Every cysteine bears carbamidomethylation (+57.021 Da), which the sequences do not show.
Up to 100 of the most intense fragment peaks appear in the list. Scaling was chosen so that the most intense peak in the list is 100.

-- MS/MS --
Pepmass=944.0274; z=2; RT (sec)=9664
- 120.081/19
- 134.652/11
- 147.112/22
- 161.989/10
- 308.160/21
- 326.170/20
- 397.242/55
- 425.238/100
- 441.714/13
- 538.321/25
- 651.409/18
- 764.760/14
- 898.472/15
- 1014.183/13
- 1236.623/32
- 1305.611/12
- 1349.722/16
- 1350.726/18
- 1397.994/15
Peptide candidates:
1) (pyro)-QTLVLLTNLLQEEYVK, probability 0.90
Modifications: cyclisation to pyroglutamate on the N-terminus | Error: +0.1 ppm | Cleavages seen: 5 of 15 | Residues the ladder does not order: Q1-L3, T7-V15
Matched peaks: y1 = 147.11, b3-H2O = 308.16, b3 = 326.17, a4 = 397.24, b4 = 425.24, b5 = 538.32, b6 = 651.41, y11 = 1349.72, y11 M+1 = 1350.73

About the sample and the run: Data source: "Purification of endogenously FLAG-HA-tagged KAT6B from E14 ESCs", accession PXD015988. Origin (species): Mus musculus. Experimental condition: strain: E14 embryonic stem cells; material: nuclear extract; genotype: endogenous N-terminal FLAG-HA-tagged Kat6b; treatment: FLAG affinity purification, bait KAT6B; extract: anti-FLAG pull-down eluate, in-gel trypsin digest. Digested with trypsin. Spectra were acquired by HCD fragmentation; the instrument was Orbitrap Fusion Lumos.